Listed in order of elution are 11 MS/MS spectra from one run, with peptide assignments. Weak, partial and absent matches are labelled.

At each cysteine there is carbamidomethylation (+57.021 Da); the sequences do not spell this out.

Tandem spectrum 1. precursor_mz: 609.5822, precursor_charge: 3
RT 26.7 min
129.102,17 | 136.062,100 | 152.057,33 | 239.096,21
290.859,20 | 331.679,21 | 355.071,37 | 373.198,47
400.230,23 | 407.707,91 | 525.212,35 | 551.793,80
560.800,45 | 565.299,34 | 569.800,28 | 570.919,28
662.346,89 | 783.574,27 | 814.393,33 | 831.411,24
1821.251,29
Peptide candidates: {"KRDS[Phospho]DAGSST[Phospho]PTTSTR": "very low", "KRDSDAGS[Phospho]ST[Phospho]PTTSTR": "very low", "KRDSDAGSS[Phospho]T[Phospho]PTTSTR": "very low", "KRDS[Phospho]DAGS[Phospho]STPTTSTR": "very low"}
The peaks do not settle the modification site.
Marked peaks (best match): 565.299 [y5]; 662.346 [y6]; 331.679 [y6++]; 400.230 [b3]; 373.198 [y7-H3PO4++]

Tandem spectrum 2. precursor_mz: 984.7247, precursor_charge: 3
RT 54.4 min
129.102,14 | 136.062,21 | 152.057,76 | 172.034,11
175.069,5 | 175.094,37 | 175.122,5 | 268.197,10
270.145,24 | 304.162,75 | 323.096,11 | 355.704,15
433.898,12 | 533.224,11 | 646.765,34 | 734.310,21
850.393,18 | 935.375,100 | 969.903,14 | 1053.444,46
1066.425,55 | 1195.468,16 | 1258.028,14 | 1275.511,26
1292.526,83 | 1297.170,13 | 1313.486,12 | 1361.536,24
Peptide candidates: {"SSLSNNECGSLDKTS[Phospho]PEMSNSNNDER": "moderate", "SSLSNNECGS[Phospho]LDKTSPEMSNSNNDER": "very low", "SSLS[Phospho]NNECGSLDKTSPEMSNSNNDER": "very low"}
The peaks do not settle the modification site.
Marked peaks (best match): 175.122 [y1]; 304.162 [y2]; 533.224 [y4]; 734.310 [y6]; 935.375 [y8]; 1066.425 [y9]; 1195.468 [y10]; 1292.526 [y11]; 646.765 [y11++]; 175.069 [b2]; 1275.511 [y11-NH3]; 1361.536 [y12-H3PO4]; 270.145 [b3-H2O]

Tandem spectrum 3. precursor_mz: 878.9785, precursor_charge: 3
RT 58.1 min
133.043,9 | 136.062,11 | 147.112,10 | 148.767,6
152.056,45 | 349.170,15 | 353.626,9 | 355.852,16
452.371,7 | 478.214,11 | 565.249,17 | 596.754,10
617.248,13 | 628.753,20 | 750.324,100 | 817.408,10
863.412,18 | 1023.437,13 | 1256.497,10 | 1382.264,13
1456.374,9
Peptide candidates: {"ERDSELS[Phospho]DTDS[Phospho]GCCLGQSESDK": "low", "ERDSELS[Phospho]DT[Phospho]DSGCCLGQSESDK": "very low", "ERDSELSDT[Phospho]DS[Phospho]GCCLGQSESDK": "very low"}
The peaks do not settle the modification site.
Taxon: Homo sapiens
Marked peaks (best match): 147.112 [y1]; 349.170 [y3]; 478.214 [y4]; 565.249 [y5]; 750.324 [y7]; 863.412 [y8]; 1023.437 [y9]; 617.248 [b5]; 133.043 [imm. C(cam)]

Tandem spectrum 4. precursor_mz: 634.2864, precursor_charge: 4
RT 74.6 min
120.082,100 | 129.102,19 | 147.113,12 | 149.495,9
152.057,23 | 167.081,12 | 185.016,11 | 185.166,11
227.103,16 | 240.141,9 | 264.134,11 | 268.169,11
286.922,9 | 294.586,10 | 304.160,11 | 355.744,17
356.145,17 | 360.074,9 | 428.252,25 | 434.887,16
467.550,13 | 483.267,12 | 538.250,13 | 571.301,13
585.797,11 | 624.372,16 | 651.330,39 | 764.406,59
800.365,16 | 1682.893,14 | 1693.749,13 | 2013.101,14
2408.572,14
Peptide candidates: {"APVPSTCSSTFPEELS[Phospho]PPSHQAK": "high"}
Formula: C106H165N28O40PS | Mass error: -1.2 ppm | Matched intensity: 50% | Bond coverage: 5 of 22 | Taxon: Homo sapiens
Marked peaks: 147.113 [y1]; 483.267 [y4]; 764.406 [y7]; 268.169 [b3]; 800.365 [b8]; 129.102 [y1-H2O]; 651.330 [y12-H3PO4++]; 227.103 [int. PE]; 356.145 [int. PEE]; 120.082 [imm. F]

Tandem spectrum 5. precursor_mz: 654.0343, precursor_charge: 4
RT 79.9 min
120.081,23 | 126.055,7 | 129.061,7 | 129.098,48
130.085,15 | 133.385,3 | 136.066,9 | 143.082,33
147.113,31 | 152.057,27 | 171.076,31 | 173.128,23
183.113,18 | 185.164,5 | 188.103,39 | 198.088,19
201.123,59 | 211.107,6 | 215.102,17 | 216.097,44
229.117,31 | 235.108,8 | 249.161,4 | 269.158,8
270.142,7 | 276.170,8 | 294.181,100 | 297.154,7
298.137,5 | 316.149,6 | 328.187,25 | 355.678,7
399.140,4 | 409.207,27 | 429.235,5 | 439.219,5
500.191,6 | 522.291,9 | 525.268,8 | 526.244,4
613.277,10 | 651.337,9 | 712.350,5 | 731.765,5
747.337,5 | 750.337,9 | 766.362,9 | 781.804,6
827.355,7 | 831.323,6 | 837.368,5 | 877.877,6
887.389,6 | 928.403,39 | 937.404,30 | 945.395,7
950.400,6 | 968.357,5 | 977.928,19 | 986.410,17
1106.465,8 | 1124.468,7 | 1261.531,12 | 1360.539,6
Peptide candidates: {"NTVDLVTTCHIHSSS[Phospho]DDEIDFK": "low", "NTVDLVTTCHIHSS[Phospho]SDDEIDFK": "very low", "NTVDLVTTCHIHS[Phospho]SSDDEIDFK": "very low"}
The peaks do not settle the modification site.
Taxon: Homo sapiens
Marked peaks (best match): 147.113 [y1]; 294.181 [y2]; 409.207 [y3]; 522.291 [y4]; 651.337 [y5]; 766.362 [y6]; 216.097 [b2]; 130.085 [y1-NH3]; 276.170 [y2-H2O]; 950.400 [y8-H3PO4]; 1124.468 [y10-H3PO4]; 1261.531 [y11-H3PO4]; 937.404 [y16-H3PO4++]; 198.088 [b2-H2O]; 297.154 [b3-H2O]; 298.137 [b3-NH3]; 525.268 [b5-H2O]; 188.103 [a2]; 173.128 [int. TV-CO]; 183.113 [int. TV-H2O]; 201.123 [int. TV]; 215.102 [int. VD]; 229.117 [int. DL]; 316.149 [int. TVD]; 328.187 [int. VDL]; 429.235 [int. TVDL]; 500.191 [int. TTCH]; 120.081 [imm. F]

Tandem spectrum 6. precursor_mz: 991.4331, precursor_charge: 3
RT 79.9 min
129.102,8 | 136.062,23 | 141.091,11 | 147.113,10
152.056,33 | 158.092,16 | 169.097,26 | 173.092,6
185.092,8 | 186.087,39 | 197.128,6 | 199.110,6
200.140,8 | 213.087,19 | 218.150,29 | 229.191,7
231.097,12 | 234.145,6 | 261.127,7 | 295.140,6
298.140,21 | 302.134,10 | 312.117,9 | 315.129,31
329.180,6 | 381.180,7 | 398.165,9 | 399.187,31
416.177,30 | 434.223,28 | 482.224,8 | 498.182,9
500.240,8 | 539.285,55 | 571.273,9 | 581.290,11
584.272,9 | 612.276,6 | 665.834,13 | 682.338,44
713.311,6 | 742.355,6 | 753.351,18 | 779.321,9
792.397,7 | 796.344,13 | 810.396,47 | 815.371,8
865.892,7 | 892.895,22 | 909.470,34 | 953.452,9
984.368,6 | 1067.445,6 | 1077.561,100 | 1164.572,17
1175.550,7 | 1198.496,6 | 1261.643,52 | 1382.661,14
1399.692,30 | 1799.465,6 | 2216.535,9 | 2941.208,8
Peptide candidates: {"NAETPAETPTTAEACS[Phospho]PSPAVQTFSEAK": "high", "NAETPAET[Phospho]PTTAEACSPSPAVQTFSEAK": "very low"}
The peaks do not settle the modification site.
Formula: C121H191N32O51PS | Mass error: -0.7 ppm | Matched intensity: 70% | Bond coverage: 15 of 27 | Taxon: Homo sapiens
Marked peaks (best match): 147.113 [y1]; 218.150 [y2]; 434.223 [y4]; 581.290 [y5]; 682.338 [y6]; 810.396 [y7]; 909.470 [y8]; 1077.561 [y10]; 539.285 [y10++]; 1164.572 [y11]; 1261.643 [y12]; 186.087 [b2]; 315.129 [b3]; 416.177 [b4]; 584.272 [b6]; 713.311 [b7]; 129.102 [y1-H2O]; 200.140 [y2-H2O]; 329.180 [y3-H2O]; 792.397 [y7-H2O]; 665.834 [y13-H3PO4++]; 398.165 [b4-H2O]; 796.344 [b8-H2O]; 158.092 [a2]; 169.097 [int. PA]; 173.092 [int. TA]; 185.092 [int. PS]; 213.087 [int. ET-H2O]; 231.097 [int. ET]; 298.140 [int. PAE]; 302.134 [int. AET]; 399.187 [int. AETP]; 571.273 [int. PTTAEA]

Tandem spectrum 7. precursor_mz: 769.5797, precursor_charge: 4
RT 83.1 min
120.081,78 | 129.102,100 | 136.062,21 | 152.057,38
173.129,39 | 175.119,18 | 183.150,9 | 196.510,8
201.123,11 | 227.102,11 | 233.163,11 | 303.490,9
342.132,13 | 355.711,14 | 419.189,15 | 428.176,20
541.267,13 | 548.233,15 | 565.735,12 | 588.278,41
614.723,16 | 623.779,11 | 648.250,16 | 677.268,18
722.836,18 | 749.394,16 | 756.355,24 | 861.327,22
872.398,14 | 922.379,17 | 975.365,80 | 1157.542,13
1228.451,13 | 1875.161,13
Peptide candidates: {"TVKPVENKDDDDSIADFLNS[Phospho]DEEEDR": "moderate", "TVKPVENKDDDDS[Phospho]IADFLNSDEEEDR": "very low"}
The peaks do not settle the modification site.
Taxon: Homo sapiens
Marked peaks (best match): 175.119 [y1]; 419.189 [y3]; 548.233 [y4]; 677.268 [y5]; 975.365 [y16++]; 201.123 [b2]; 861.327 [y7-H3PO4]; 173.129 [a2]; 120.081 [imm. F]

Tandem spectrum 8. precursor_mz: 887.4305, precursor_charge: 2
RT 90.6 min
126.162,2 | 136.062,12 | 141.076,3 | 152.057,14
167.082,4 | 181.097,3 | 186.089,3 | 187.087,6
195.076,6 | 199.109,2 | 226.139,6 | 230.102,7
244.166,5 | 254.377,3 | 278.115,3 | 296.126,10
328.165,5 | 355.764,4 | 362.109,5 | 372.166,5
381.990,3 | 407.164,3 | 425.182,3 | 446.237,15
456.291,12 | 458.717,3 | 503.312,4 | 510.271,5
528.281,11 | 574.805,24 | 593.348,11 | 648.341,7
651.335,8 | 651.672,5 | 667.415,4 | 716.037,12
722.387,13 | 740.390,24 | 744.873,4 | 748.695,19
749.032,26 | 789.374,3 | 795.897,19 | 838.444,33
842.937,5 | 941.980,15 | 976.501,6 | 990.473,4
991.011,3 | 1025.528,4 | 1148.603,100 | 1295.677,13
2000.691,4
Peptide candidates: {"LS[Phospho]PTFPESIEHPLAR": "moderate", "LSPT[Phospho]FPESIEHPLAR": "very low"}
The peaks do not settle the modification site.
Taxon: Homo sapiens
Marked peaks (best match): 456.291 [y4]; 593.348 [y5]; 722.387 [y6]; 1148.603 [y10]; 574.805 [y10++]; 1295.677 [y11]; 648.341 [y11++]; 528.281 [b5-H3PO4]; 838.444 [precursor-H3PO4++]; 181.097 [int. PT-H2O]; 199.109 [int. PT]

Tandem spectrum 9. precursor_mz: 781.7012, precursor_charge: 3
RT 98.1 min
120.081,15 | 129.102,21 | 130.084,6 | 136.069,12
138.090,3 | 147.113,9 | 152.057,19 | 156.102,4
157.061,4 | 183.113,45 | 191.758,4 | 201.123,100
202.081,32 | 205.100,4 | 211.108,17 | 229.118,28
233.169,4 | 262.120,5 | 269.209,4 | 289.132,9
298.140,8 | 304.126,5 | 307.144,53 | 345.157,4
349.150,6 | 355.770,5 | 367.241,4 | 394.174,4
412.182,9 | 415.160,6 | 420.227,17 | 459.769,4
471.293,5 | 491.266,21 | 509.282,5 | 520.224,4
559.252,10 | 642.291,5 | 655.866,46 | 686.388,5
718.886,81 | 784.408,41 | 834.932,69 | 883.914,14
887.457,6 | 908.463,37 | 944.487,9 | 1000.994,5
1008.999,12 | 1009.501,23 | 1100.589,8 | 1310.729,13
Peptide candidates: {"EVSNFTMGS[Phospho]PLRGPGLEALCK": "very high"}
Formula: C97H160N27O34PS2 | Mass error: +0.8 ppm | Matched intensity: 82% | Bond coverage: 10 of 20 | Taxon: Homo sapiens
Marked peaks: 147.113 [y1]; 307.144 [y2]; 420.227 [y3]; 491.266 [y4]; 887.457 [y8]; 944.487 [y9]; 1100.589 [y10]; 1310.729 [y12]; 655.866 [y12++]; 883.914 [y16++]; 229.118 [b2]; 129.102 [y1-H2O]; 130.084 [y1-NH3]; 289.132 [y2-H2O]; 718.886 [y14-H3PO4++]; 784.408 [y15-H3PO4++]; 834.932 [y16-H3PO4++]; 908.463 [y17-H3PO4++]; 1008.999 [y19-H3PO4++]; 211.108 [b2-H2O]; 298.140 [b3-H2O]; 412.182 [b4-H2O]; 559.252 [b5-H2O]; 201.123 [a2]; 202.081 [int. SN]; 262.120 [int. NF]; 345.157 [int. ALC]; 349.150 [int. SNF]; 120.081 [imm. F]; 1009.501 [y19-H3PO4++ isotope]

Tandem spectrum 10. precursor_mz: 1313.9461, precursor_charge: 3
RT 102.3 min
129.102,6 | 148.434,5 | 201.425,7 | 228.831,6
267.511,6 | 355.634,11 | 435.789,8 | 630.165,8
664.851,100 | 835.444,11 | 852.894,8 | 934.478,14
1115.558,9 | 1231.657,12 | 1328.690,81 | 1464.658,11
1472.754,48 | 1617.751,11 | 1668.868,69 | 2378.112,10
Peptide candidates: {"ALASIYS[Phospho]PDHTNNSFSSNPSTPVGSPPSLSAGTAVWSR": "very low", "ALASIYSPDHTNNSFSS[Phospho]NPSTPVGSPPSLSAGTAVWSR": "very low", "ALASIYSPDHTNNS[Phospho]FSSNPSTPVGSPPSLSAGTAVWSR": "very low", "ALASIYSPDHTNNSFS[Phospho]SNPSTPVGSPPSLSAGTAVWSR": "very low"}
The peaks do not settle the modification site.
Marked peaks (best match): 934.478 [y9]; 1231.657 [y12]; 1328.690 [y13]; 664.851 [y13++]; 1472.754 [y15]; 1668.868 [y17]

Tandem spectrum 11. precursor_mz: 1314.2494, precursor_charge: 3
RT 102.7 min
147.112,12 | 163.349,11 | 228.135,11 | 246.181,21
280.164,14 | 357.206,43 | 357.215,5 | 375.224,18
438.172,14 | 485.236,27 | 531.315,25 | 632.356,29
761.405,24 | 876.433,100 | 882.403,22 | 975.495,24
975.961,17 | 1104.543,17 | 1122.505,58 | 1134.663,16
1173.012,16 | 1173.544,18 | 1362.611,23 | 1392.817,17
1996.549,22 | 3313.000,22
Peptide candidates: {"VQGEAVSNIQENTQTPTVQEES[Phospho]EEEEVDETGVEVK": "low", "VQGEAVSNIQENTQTPT[Phospho]VQEESEEEEVDETGVEVK": "low", "VQGEAVSNIQENTQT[Phospho]PTVQEESEEEEVDETGVEVK": "very low"}
The peaks do not settle the modification site.
Taxon: Homo sapiens
Marked peaks (best match): 147.112 [y1]; 246.181 [y2]; 375.224 [y3]; 531.315 [y5]; 632.356 [y6]; 761.405 [y7]; 876.433 [y8]; 975.495 [y9]; 1104.543 [y10]; 228.135 [b2]; 485.236 [b5]; 357.215 [y3-H2O]; 1122.505 [y20-H3PO4++]

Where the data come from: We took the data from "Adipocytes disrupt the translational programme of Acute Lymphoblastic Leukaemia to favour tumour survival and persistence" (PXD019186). The origin of the sample is Homo sapiens. The study asks how bone marrow adipocytes change the signalling of acute lymphoblastic leukaemia cells. Nalm-6 cells were co-cultured with 3T3-L1 adipocytes or pre-adipocytes for 24 or 72 h, then profiled by label-free phosphoproteomics. There were two biological replicates per condition, each injected twice. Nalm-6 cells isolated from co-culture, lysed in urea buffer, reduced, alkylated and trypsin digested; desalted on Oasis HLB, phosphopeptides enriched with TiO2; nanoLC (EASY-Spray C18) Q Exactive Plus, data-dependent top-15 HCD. Experimental condition: strain: Nalm-6; material: leukaemia cells isolated from co-culture; health: acute lymphoblastic leukaemia; medium: RPMI 1640 with 10% FBS; extract: phosphopeptides (TiO2 enrichment). The proteins had been digested by trypsin.